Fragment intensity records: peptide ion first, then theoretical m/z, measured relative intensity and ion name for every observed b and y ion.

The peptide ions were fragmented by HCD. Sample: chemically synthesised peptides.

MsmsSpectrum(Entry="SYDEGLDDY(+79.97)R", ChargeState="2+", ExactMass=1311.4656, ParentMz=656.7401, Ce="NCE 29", moz=[175.119, 251.103, 366.130, 418.149, 533.176, 648.203, 761.287, 818.308, 947.351, 1062.378], i=[170, 400, 350, 400, 190, 340, 240, 889, 260, 999], assignment=["y1", "b2", "b3", "y2", "y3", "y4", "y5", "y6", "y7", "y8"])

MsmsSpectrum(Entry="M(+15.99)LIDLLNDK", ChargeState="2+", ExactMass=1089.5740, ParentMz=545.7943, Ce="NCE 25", moz=[147.113, 261.127, 262.140, 374.211, 376.183, 415.735, 489.238, 489.267, 602.351, 715.406, 717.378, 830.462, 943.546], i=[30, 450, 60, 460, 160, 20, 70, 170, 130, 40, 809, 999, 100], assignment=["y1", "b2", "y2", "b3", "y3", "y7++", "b4", "y4", "y5", "b6", "y6", "y7", "y8"])

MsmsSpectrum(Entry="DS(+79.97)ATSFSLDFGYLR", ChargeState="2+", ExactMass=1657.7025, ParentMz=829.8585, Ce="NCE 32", moz=[175.119, 288.203, 451.266, 508.288, 655.356, 770.383, 772.345, 883.467, 970.499, 1117.568, 1204.600, 1305.647], i=[140, 80, 90, 140, 480, 460, 130, 330, 999, 500, 769, 230], assignment=["y1", "y2", "y3", "y4", "y5", "y6", "y13++", "y7", "y8", "y9", "y10", "y11"])

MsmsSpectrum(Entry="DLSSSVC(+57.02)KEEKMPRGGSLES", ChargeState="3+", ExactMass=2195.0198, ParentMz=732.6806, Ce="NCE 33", moz=[106.050, 229.118, 316.150, 490.214, 660.317, 697.818, 705.353, 724.364, 802.405, 804.379, 853.914, 897.430, 933.446, 940.946, 981.475, 984.462, 1045.996, 1061.541, 1135.494, 1190.583, 1319.626], i=[350, 639, 170, 40, 50, 40, 80, 100, 509, 190, 170, 220, 190, 400, 190, 999, 220, 140, 50, 60, 40], assignment=["y1", "b2", "b3", "b5", "y12++", "b12++", "y7", "y13++", "y8", "y14++", "y15++", "y16++", "y9", "y17++", "b18++", "y18++", "b19++", "y10", "b10", "y11", "y12"])

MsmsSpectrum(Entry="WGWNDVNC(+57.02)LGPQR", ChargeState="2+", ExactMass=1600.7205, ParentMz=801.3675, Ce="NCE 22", moz=[175.119, 244.108, 303.178, 400.230, 430.187, 457.252, 544.230, 570.336, 586.777, 659.257, 679.817, 708.328, 730.366, 758.326, 844.409, 872.369, 943.478, 1032.399, 1058.505, 1145.483, 1172.548, 1202.505, 1358.627, 1415.648, 1427.616], i=[150, 110, 20, 400, 220, 999, 130, 240, 30, 180, 460, 140, 330, 160, 899, 70, 350, 40, 360, 170, 460, 70, 50, 110, 50], assignment=["y1", "b2", "y2", "y3", "b3", "y4", "b4", "y5", "y10++", "b5", "y11++", "y12++", "y6", "b6", "y7", "b7", "y8", "b8", "y9", "b9", "y10", "b10", "y11", "y12", "b12"])

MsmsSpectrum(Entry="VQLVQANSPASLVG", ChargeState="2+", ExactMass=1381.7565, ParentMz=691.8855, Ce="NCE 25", moz=[175.108, 228.134, 288.192, 341.218, 375.224, 440.287, 543.314, 568.345, 630.346, 639.382, 744.389, 753.425, 815.426, 840.457, 943.484, 1008.547, 1042.553, 1095.579, 1208.663], i=[999, 794, 179, 973, 102, 819, 692, 640, 307, 333, 77, 410, 230, 717, 230, 359, 77, 743, 794], assignment=["y2", "b2", "y3", "b3", "y4", "b4", "y6", "b5", "y7", "b6", "y8", "b7", "y9", "b8", "y10", "b10", "y11", "b11", "b12"])

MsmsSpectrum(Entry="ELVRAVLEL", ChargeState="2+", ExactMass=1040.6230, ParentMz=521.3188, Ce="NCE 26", moz=[132.102, 243.134, 261.145, 334.708, 342.202, 374.229, 391.250, 455.771, 498.303, 569.341, 668.409, 700.435, 781.493, 799.504, 910.536], i=[490, 999, 150, 60, 20, 80, 50, 60, 40, 70, 440, 70, 779, 170, 789], assignment=["y1", "b2", "y2", "b6++", "b3", "y3", "b7++", "b8++", "b4", "b5", "b6", "y6", "b7", "y7", "b8"])

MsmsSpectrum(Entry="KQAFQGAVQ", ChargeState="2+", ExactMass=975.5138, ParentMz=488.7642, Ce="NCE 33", moz=[147.076, 246.145, 257.161, 302.166, 328.198, 330.677, 366.195, 374.203, 603.325, 660.346, 731.383, 830.452], i=[999, 250, 20, 20, 40, 60, 30, 10, 30, 80, 190, 120], assignment=["y1", "y2", "b2", "b5++", "b3", "b6++", "b7++", "y4", "b5", "b6", "b7", "b8"])

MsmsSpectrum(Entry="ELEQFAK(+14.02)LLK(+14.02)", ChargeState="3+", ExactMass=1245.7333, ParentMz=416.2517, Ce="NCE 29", moz=[161.128, 243.134, 265.207, 274.213, 300.726, 374.260, 387.297, 438.289, 502.811, 529.407, 559.353, 600.444, 747.513, 875.571], i=[290, 40, 130, 90, 340, 699, 150, 539, 999, 80, 110, 160, 200, 20], assignment=["y1", "b2", "y4++", "y2", "y5++", "y6++", "y3", "y7++", "y8++", "y4", "y9++", "y5", "y6", "y7"])

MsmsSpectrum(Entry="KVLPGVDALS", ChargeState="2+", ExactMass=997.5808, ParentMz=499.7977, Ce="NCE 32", moz=[106.050, 219.134, 228.171, 297.702, 341.255, 355.216, 390.734, 438.307, 495.329, 594.397, 658.341, 709.424, 780.461, 893.545], i=[260, 150, 30, 10, 370, 20, 40, 10, 110, 130, 210, 689, 999, 120], assignment=["y1", "y2", "b2", "b6++", "b3", "b7++", "b8++", "b4", "b5", "b6", "y7", "b7", "b8", "b9"])